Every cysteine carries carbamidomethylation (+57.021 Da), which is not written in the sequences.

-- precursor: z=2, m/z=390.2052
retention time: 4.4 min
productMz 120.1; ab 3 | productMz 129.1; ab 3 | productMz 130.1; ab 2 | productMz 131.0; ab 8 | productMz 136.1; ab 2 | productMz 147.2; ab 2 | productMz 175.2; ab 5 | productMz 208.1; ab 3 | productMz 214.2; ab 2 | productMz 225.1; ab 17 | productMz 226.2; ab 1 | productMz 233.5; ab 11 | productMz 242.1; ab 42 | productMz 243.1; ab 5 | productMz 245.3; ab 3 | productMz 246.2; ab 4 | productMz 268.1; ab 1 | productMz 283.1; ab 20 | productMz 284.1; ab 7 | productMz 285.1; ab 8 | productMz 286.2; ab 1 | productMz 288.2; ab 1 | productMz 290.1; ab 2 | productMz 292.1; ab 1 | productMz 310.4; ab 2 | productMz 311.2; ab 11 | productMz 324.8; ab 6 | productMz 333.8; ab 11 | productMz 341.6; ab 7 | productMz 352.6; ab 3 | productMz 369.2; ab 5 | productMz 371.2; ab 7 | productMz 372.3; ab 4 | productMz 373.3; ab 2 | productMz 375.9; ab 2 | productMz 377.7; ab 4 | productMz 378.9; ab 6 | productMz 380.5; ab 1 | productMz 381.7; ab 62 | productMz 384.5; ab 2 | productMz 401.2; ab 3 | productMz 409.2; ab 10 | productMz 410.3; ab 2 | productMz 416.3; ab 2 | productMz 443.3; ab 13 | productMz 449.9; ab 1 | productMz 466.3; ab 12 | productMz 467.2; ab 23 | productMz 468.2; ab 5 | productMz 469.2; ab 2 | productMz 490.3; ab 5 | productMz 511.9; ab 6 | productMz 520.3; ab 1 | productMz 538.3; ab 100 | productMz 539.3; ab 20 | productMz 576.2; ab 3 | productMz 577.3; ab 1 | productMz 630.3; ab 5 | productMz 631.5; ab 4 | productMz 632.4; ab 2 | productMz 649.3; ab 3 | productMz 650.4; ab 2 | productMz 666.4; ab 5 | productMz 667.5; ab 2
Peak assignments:
y1	175.2
y3	409.2
y4	538.3
b2	129.1
b3	242.1
b4	371.2
b3-NH3	225.1
a3	214.2
y3 isotope	410.3
y4 isotope	539.3
Proposed sequence: GALEAYR
Certainty: 75%
Not ruled out: nothing close
Neutral mass: 778.396 Da

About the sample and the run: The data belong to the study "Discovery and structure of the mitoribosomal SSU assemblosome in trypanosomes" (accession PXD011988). The sample comes from Trypanosoma brucei brucei TREU927. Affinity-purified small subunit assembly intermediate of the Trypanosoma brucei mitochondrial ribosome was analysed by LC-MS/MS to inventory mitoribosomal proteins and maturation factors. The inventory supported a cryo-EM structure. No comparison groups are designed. The sample: strain: TREU927; material: affinity-purified mitoribosomal small subunit assembly intermediate. The proteins were cleaved with trypsin. The mass spectrometer was LTQ Orbitrap Elite. Expect fragment mass errors of up to 0.5 m/z.